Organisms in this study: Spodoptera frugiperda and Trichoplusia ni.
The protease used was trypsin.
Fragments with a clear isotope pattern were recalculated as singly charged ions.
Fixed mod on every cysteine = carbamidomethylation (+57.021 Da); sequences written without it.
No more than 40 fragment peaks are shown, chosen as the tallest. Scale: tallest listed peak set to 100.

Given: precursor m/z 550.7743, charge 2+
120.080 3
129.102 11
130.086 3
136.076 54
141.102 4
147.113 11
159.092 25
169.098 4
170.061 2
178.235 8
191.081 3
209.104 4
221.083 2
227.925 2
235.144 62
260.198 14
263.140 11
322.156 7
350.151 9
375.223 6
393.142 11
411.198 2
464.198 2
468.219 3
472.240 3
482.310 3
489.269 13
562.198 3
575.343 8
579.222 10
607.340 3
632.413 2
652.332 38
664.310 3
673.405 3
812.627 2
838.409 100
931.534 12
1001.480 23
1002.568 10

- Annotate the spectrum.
  129.10 y(1)-H2O
130.09 y(1)-NH3
136.08 immonium Y
147.11 y(1)
159.09 immonium W
235.14 a(2)
260.20 y(2)
263.14 b(2)
322.16 int(YW-CO)
350.15 int(YW)
375.22 y(3)
393.14 int(YND)
411.20 y(6)-NH3²⁺
472.24 y(4)-NH3
489.27 y(4)
579.22 int(WYND)
652.33 y(5)
838.41 y(6)
1001.48 y(7)

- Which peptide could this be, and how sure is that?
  {"VYWYNDLK": "99%"}